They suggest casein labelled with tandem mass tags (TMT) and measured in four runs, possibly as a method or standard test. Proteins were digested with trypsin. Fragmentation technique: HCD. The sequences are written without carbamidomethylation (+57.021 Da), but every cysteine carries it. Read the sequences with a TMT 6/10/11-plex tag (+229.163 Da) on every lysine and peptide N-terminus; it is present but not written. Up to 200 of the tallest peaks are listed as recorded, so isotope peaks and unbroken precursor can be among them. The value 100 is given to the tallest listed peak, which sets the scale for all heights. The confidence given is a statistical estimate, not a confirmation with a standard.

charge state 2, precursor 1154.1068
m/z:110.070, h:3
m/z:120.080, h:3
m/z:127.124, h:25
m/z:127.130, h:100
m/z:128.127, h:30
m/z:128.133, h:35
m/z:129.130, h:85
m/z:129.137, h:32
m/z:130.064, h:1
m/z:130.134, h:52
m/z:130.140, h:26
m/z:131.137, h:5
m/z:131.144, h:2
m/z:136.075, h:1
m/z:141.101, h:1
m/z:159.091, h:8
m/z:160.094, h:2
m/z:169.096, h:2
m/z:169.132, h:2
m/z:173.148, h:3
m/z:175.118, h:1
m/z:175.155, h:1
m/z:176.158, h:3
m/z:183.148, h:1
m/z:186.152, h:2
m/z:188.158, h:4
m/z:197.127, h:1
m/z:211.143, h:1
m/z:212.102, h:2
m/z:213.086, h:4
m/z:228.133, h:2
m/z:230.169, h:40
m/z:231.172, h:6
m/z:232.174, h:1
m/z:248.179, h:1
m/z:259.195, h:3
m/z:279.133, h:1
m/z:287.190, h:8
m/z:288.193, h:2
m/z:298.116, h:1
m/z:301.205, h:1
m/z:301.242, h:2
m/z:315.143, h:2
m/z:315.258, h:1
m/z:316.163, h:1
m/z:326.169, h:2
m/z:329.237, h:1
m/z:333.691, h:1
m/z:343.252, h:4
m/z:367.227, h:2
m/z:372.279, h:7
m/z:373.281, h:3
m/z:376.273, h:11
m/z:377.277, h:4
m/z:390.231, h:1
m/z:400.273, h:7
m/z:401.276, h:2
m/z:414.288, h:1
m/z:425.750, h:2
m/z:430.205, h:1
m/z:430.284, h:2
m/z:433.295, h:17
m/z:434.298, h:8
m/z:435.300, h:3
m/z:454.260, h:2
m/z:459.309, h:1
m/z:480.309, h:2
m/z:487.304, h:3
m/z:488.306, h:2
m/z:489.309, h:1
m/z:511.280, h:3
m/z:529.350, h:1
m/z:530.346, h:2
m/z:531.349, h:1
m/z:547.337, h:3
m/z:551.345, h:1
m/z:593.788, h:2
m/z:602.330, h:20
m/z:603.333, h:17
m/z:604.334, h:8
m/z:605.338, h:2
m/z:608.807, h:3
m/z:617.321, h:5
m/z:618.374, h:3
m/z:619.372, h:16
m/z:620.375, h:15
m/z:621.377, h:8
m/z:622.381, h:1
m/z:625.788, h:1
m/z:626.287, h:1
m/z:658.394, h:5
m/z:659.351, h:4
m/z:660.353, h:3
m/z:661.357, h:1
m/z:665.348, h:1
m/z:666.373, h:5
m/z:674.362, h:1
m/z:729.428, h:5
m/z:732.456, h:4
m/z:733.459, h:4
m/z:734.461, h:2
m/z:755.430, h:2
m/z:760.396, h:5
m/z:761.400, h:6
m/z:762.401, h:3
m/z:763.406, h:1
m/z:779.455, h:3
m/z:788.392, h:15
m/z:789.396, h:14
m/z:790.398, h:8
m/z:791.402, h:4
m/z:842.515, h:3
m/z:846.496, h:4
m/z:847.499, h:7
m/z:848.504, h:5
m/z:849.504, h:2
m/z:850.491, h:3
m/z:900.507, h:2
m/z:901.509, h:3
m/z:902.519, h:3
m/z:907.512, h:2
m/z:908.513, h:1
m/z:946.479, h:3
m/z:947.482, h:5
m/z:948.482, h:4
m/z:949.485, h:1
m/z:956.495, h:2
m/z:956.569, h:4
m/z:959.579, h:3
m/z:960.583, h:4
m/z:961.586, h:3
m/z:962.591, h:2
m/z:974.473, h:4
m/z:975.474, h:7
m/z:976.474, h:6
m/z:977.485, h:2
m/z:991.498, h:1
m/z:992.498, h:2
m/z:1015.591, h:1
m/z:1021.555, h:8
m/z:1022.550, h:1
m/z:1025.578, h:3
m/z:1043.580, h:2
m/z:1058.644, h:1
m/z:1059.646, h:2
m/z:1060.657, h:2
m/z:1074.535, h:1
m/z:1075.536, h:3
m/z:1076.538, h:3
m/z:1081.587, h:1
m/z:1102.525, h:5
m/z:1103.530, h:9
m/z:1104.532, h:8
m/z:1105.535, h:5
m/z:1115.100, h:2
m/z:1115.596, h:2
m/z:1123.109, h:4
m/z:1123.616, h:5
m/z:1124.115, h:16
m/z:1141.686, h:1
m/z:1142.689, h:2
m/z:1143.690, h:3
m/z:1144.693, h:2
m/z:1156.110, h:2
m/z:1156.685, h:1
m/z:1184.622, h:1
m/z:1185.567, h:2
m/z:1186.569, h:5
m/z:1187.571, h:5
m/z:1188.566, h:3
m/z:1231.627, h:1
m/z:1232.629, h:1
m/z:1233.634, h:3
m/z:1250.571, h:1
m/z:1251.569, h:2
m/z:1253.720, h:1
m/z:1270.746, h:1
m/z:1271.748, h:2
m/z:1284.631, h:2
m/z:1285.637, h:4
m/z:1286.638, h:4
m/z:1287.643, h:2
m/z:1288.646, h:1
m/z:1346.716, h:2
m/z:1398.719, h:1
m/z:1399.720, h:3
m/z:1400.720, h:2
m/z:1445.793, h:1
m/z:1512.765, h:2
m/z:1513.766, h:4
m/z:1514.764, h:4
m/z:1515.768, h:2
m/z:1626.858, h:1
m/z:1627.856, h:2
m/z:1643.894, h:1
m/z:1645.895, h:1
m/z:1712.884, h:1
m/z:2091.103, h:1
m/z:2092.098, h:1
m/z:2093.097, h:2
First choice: GLSDGEWQM[Oxidation]VLNIWGK (99%)
Modified residues: oxidation on M9
Formula: C99[13C]8H165N23[15N]2O29S
Calculated mass: 2306.2135 Da
Precursor error: -6.3 ppm
Matched intensity: 60%
Measured neutral mass: 2306.199 Da
Order not shown by the fragments: none
Assigned peaks:
m/z 127.124: reporter
m/z 127.130: reporter
m/z 128.127: reporter
m/z 128.133: reporter
m/z 129.130: reporter
m/z 129.137: reporter
m/z 130.134: reporter
m/z 130.140: reporter
m/z 131.137: reporter
m/z 131.144: reporter
m/z 159.091: imm W
m/z 160.094: imm W isotope
m/z 230.169: cleaved tag
m/z 231.172: cleaved tag isotope
m/z 232.174: cleaved tag 2nd isotope
m/z 259.195: a1
m/z 287.190: b1
m/z 288.193: b1 isotope
m/z 372.279: a2
m/z 373.281: a2 isotope
m/z 376.273: y1
m/z 377.277: y1 isotope
m/z 400.273: b2
m/z 401.276: b2 isotope
m/z 433.295: y2
m/z 434.298: y2 isotope
m/z 435.300: y2 2nd isotope
m/z 459.309: a3
m/z 487.304: b3
m/z 602.330: b4
m/z 619.372: y3
m/z 659.351: b5
m/z 660.353: b5 isotope
m/z 661.357: b5 2nd isotope
m/z 732.456: y4
m/z 760.396: a6
m/z 788.392: b6
m/z 789.396: b6 isotope
m/z 790.398: b6 2nd isotope
m/z 791.402: b6 3rd isotope
m/z 846.496: y5
m/z 946.479: a7
m/z 959.579: y6
m/z 974.473: b7
m/z 1058.644: y7
m/z 1074.535: a8
m/z 1102.525: b8
m/z 1141.686: y8-CH4SO
m/z 1185.567: b9-CH4SO
m/z 1284.631: b10-CH4SO